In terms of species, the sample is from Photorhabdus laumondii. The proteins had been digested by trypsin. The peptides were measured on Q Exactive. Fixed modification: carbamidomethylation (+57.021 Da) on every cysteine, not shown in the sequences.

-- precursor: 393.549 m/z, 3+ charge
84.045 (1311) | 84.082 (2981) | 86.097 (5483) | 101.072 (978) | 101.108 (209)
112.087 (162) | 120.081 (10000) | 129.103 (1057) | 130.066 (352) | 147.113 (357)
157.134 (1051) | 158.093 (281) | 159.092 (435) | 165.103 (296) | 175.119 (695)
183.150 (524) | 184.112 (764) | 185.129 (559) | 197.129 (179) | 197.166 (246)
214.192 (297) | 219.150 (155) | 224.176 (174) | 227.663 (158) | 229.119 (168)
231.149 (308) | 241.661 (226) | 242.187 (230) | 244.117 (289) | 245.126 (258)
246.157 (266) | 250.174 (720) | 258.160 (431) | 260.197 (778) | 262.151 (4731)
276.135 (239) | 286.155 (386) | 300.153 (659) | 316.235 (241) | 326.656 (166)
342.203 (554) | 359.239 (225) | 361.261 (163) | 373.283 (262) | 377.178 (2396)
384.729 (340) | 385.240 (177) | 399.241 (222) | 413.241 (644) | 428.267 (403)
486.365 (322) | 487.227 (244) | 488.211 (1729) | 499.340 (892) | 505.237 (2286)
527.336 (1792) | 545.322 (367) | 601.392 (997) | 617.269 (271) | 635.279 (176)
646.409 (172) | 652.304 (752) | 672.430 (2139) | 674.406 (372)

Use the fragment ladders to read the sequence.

A precursor at m/z 393.549 with charge 3+ means a neutral mass of 1177.625 Da.

Series: y; read from: C-terminus; start: water plus a proton (19.018):
y1 175.119: +156.101 = R
y2 262.151: +87.032 = S
y3 377.178: +115.027 = D
y4 505.237: +128.059 = Q
y5 652.304: +147.067 = F
Intact peptide (MH+) less the final y ion: 526.33 = a gap of unknown composition

b series (read from the N-terminus; start 1.007, a proton):
b2 242.187: +241.180 = a mass that would fit K + L/I
b3 428.267: +186.080 = W
b4 527.336: +99.069 = V
b5 674.406: +147.070 = F

These steps get as far as [241.180 Da]WVFQDSR, leaving the gaps open.

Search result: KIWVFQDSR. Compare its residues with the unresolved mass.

- KI: calculated 241.179, observed 241.180
Its calculated mass is 1177.624 Da, and the precursor gives 1177.625.

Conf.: 0.99
Fragment ions:
  175.119 y1
  262.151 y2
  377.178 y3
  505.237 y4
  652.304 y5
  326.656 y5(2+)
  242.187 b2
  428.267 b3
  527.336 b4
  674.406 b5
  158.093 y1-17
  245.126 y2-17
  487.227 y4-18
  488.211 y4-17
  244.117 y4-18(2+)
  635.279 y5-17
  224.176 b2-18
  101.108 a1
  214.192 a2
  499.340 a4
  646.409 a5
  258.160 int. WV-28
  276.135 int. FQ
  286.155 int. WV
  399.241 int. IWV
  84.045 Imm-Q-17
  84.082 Imm-K-17
  86.097 Imm-L/I
  101.072 Imm-Q
  112.087 Imm-R-17
  120.081 Imm-F
  159.092 Imm-W
Probably co-isolated: IADIIIK/2 at m/z 393.26, with y1 147.113, b2 185.129, y2 260.197, b3 300.153, y3 373.283, b4 413.241, y4 486.365, y5 601.392, y6 672.430